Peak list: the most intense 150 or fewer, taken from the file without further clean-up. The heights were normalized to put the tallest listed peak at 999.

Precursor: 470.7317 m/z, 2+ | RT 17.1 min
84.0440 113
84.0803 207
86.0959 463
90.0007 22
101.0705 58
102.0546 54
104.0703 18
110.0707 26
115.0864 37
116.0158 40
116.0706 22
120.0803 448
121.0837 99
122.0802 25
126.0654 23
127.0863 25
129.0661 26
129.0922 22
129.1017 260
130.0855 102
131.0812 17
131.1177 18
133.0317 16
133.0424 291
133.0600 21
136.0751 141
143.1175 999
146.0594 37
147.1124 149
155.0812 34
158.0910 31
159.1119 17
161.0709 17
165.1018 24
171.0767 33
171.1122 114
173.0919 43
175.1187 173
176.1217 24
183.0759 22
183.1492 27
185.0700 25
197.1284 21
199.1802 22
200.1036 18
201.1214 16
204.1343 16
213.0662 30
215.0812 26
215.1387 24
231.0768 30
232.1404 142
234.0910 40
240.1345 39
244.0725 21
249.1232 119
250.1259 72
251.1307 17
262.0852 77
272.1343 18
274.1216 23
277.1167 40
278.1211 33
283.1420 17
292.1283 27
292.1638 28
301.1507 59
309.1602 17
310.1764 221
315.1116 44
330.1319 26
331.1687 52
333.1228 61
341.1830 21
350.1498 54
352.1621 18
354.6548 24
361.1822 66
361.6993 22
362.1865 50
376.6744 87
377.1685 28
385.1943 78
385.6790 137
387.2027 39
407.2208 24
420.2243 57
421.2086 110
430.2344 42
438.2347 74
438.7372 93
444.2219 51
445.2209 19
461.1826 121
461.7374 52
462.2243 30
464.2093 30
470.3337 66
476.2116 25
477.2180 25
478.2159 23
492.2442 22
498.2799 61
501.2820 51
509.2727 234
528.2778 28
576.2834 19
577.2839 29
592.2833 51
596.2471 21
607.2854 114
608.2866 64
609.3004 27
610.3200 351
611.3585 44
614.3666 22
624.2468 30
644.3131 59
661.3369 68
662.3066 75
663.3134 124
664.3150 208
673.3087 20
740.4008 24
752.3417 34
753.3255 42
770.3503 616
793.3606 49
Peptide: GLC[Carbamidomethyl]TAQYK
Est. probability: 99%
Also possible: none
Modifications: carbamidomethylation on C3
Chemical formula: C40H65N11O13S
Error: +0.5 ppm
Cleavages seen: 6 of 7
Protein: Outer envelope pore protein 37, chloroplastic (OEP37, Q4LDF9)
Observed mass: 939.449 Da
Fragment annotation: 84.0440 -> Q-NH3 immonium | 84.0803 -> K-NH3 immonium | 86.0959 -> L/I immonium | 101.0705 -> Q immonium | 129.1017 -> y1-H2O | 130.0855 -> y1-NH3 | 133.0424 -> C(cam) immonium | 136.0751 -> Y immonium | 143.1175 -> a2 | 147.1124 -> y1 | 155.0812 -> internal TA-H2O | 171.1122 -> b2 | 173.0919 -> internal TA | 200.1036 -> internal AQ | 234.0910 -> internal C[Carbamidomethyl]T-CO | 262.0852 -> internal C[Carbamidomethyl]T | 274.1216 -> internal LC[Carbamidomethyl] | 283.1420 -> internal TAQ-H2O | 292.1283 -> internal QY | 292.1638 -> y2-H2O | 301.1507 -> internal TAQ | 310.1764 -> y2 | 315.1116 -> internal C[Carbamidomethyl]TA-H2O | 333.1228 -> internal C[Carbamidomethyl]TA | 376.6744 -> y6-H2O^2+ | 377.1685 -> y6-NH3^2+ | 385.6790 -> y6^2+ | 420.2243 -> y3-H2O | 421.2086 -> y3-NH3 | 438.2347 -> y3 | 461.1826 -> internal C[Carbamidomethyl]TAQ | 492.2442 -> y4-NH3 | 509.2727 -> y4 | 610.3200 -> y5 | 752.3417 -> y6-H2O | 753.3255 -> y6-NH3 | 770.3503 -> y6

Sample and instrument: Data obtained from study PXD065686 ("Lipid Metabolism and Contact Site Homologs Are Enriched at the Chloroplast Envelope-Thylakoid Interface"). Biological source: Lathyrus oleraceus. Recorded for this sample: material: chloroplast membrane fraction; extract: sucrose gradient membrane fraction, in-gel tryptic digest. The peptides result from digestion with trypsin. Data acquired on Orbitrap Eclipse.